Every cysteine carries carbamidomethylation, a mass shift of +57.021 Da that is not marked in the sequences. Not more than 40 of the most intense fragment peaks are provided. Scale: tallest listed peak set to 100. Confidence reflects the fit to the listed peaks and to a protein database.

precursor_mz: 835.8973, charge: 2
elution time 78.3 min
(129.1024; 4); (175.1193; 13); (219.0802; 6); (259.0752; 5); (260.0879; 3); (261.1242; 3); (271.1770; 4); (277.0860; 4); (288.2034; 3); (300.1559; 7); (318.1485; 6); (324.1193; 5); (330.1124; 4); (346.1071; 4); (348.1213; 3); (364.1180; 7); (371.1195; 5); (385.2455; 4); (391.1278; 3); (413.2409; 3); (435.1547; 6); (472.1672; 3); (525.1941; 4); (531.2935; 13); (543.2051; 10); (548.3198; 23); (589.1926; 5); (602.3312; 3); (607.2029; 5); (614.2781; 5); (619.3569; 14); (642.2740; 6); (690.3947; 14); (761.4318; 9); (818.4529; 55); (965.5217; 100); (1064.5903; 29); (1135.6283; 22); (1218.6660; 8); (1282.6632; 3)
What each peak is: 175.1193 [y1+] | 288.2034 [y2+] | 548.3198 [y4+] | 619.3569 [y5+] | 690.3947 [y6+] | 761.4318 [y7+] | 818.4529 [y8+] | 965.5217 [y9+] | 1064.5903 [y10+] | 1135.6283 [y11+] | 1282.6632 [y12+] | 260.0879 [b3+] | 607.2029 [b6+] | 271.1770 [y2-NH3+] | 531.2935 [y4-NH3+] | 602.3312 [y5-NH3+] | 1218.6660 [y12-CH4SO+] | 371.1195 [b4-H2O+] | 472.1672 [b5-CH4SO+] | 543.2051 [b6-CH4SO+] | 589.1926 [b6-H2O+] | 642.2740 [b7-CH4SO+] | 219.0802 [internal M(+15.99)A] | 259.0752 [internal EM(+15.99)-H2O] | 261.1242 [internal PY] | 277.0860 [internal EM(+15.99)] | 318.1485 [internal M(+15.99)AV] | 330.1124 [internal EM(+15.99)A-H2O] | 346.1071 [internal SEM(+15.99)-H2O] | 348.1213 [internal EM(+15.99)A] | 364.1180 [internal SEM(+15.99)] | 435.1547 [internal SEM(+15.99)A]
Match: GDSEM(+15.99)AVFGAAAPYLR, probability 99%
Chemical formula: C73H111N19O24S; Theoretical neutral mass: 1669.7770 Da; Bond coverage: 12 of 15; Protein match: Myosin-7 (MYH7, P12883); Organism: Homo sapiens; Measured neutral mass: 1669.780 Da; Order taken from the database: G1-S3, P13-Y14

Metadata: The sample material stems from Homo sapiens. Conditions of this sample: clinical group: histologically normal; time: fetal; material: heart; extract: basic reversed-phase peptide fractionation; method: basic reversed-phase fractionation, LTQ Orbitrap Elite; fraction: 09. Protease: trypsin. MS/MS fragmentation: HCD.